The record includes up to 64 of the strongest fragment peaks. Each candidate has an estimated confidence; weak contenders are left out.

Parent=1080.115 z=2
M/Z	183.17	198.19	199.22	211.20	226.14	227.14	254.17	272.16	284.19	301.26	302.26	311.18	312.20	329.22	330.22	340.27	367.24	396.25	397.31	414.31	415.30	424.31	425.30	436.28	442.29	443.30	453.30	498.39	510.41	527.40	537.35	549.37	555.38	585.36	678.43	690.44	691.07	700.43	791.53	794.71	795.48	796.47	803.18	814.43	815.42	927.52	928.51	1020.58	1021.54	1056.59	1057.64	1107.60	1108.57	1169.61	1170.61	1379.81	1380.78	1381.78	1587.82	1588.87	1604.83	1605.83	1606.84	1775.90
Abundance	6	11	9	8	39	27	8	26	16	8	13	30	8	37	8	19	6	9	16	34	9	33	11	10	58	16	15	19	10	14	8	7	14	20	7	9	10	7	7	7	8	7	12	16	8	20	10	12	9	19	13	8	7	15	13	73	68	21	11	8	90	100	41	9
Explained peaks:
- 302.26: y2
- 498.39: y4
- 585.36: y5
- 700.43: y6
- 814.43: y7
- 927.52: y8
- 1056.59: y9
- 1169.61: y10
- 1379.81: y12
- 690.44: y12++
- 1604.83: y14
- 803.18: y14++
- 272.16: b3
- 442.29: b5
- 555.38: b6
- 284.19: y2-H2O
- 1587.82: y14-NH3
- 254.17: b3-H2O
- 367.24: b4-H2O
- 424.31: b5-H2O
- 537.35: b6-H2O
- 414.31: a5
- 527.40: a6
- 425.30: b5-H2O 13C
- 443.30: b5 13C
- 815.42: y7 13C
- 928.51: y8 13C
- 1057.64: y9 13C
- 1170.61: y10 13C
- 1380.78: y12 13C
- 1588.87: y14-NH3 13C
- 1605.83: y14 13C
Peptide call: SAILGLPQPLLELNDSPVFK(+8)
P(correct): 0.95
Monoisotopic mass: 2158.2129 Da
From protein: Exportin-5 (XPO5, Q9HAV4)
Residues: 811-830
Taxon: Homo sapiens

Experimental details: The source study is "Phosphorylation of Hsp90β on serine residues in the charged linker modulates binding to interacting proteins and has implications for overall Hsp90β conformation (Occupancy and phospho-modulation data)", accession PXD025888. Species sampled: Homo sapiens. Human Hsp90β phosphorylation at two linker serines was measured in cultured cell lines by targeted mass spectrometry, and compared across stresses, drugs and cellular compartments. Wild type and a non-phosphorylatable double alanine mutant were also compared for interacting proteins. Source instrument: Orbitrap Fusion. Fragments were measured at unit resolution, so match them within 0.5 m/z.